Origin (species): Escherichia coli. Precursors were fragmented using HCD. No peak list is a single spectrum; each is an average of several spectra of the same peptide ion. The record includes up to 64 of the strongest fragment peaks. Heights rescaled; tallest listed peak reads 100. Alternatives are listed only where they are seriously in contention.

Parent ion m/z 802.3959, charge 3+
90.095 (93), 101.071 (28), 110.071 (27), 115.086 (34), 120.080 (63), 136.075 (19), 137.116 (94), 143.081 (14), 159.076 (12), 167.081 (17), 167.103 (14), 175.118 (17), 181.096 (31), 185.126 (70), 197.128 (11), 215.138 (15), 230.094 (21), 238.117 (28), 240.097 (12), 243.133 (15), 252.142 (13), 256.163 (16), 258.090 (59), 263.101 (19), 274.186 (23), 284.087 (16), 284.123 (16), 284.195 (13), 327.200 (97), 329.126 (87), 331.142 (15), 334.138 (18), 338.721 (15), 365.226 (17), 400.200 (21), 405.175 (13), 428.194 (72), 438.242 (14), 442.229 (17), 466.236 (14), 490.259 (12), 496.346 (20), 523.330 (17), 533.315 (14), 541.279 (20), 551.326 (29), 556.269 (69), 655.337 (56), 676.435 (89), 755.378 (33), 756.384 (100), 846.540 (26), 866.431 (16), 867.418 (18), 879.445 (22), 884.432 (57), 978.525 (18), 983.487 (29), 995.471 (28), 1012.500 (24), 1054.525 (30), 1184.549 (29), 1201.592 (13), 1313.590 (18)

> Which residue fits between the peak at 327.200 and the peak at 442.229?
Spacing 115.029 -> aspartate (D), residue mass 115.027.

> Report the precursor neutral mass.
Take the m/z, subtract 1.00728, multiply what remains by 3, and you get 2404.166 Da.

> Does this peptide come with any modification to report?
Yes. What should be reported: a heavy SILAC label on K2, carboxymethylation on C7 and a heavy SILAC label on R22.

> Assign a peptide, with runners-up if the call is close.
LK[Label:13C(6)15N(2)]DSVPC[Carboxymethyl]AVIEGDQQTVNDAAR[Label:13C(6)15N(4)] (prob. 99%)

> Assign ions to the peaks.
immonium Q (101.071) | y1 (185.126) | y2 (256.163) | int. AVI (284.195) | y3 (327.200) | b3 (365.226) | int. K[Label:13C(6)15N(2)]DSV (438.242) | y4 (442.229) | a5 (523.330) | b5-H2O (533.315) | b5 (551.326) | y5 (556.269) | y6 (655.337) | y7 (756.384) | y8-H2O (866.431) | y8-NH3 (867.418) | y9-NH3 (995.471) | y9 (1012.500) | y11 (1184.549) | y12 (1313.590)

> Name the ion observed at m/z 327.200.
The identity of the m/z 327.200 peak is y3: the last 3 residues (AAR), charge 1+.

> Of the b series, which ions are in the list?
b3 and b5.